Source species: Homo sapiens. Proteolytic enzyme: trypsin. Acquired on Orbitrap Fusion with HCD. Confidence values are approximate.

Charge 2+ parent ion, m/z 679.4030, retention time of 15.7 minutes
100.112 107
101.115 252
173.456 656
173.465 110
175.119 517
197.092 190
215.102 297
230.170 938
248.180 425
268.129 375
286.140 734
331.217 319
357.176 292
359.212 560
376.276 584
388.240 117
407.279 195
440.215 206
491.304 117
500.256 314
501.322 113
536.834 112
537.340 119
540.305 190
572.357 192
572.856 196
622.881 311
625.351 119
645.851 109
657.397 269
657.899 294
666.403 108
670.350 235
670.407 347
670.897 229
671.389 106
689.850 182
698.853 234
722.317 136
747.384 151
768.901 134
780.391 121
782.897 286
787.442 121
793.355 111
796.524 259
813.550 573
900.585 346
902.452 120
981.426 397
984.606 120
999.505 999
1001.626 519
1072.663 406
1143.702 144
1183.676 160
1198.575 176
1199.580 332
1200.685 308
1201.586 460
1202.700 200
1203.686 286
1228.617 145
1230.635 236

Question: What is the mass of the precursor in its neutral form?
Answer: 1356.791 Da, obtained as 2 × (m/z − 1.00728).

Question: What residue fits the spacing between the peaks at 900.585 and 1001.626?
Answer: Peak-to-peak difference 101.041; matches threonine (T), residue mass 101.048.

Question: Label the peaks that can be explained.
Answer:
175.119  y1+ +R
813.550  y5+
407.279  y5++
900.585  y6+ +S
1001.626  y7+ +T
501.322  y7++
1072.663  y8+ +A
536.834  y8++
1143.702  y9+ +A
572.357  y9++
622.881  y10++ +T
215.102  b2+ +(ac)-AT
286.140  b3+ +A
357.176  b4+ +A
1183.676  b10+
796.524  y5-NH3+
984.606  y7-NH3+
197.092  b2-H2O+
268.129  b3-H2O+
440.215  b5-H2O+
670.407  p-H2O++
670.897  p-NH3++
230.170  intact tag
537.340  y8++ iso1
572.856  y9++ iso1

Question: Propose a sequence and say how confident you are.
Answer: {"(ac)-ATAATSPALK(tmt)R": 0.99}

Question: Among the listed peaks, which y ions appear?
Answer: y1, y5, y6, y7, y8, y9 and y10.

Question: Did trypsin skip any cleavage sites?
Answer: Missed sites: 1, after K10.

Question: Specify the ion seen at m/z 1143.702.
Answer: mz=1143.702; ion=y9+; description=the last 9 residues (AATSPALKR), charge 1+

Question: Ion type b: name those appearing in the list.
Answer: b2, b3, b4 and b10.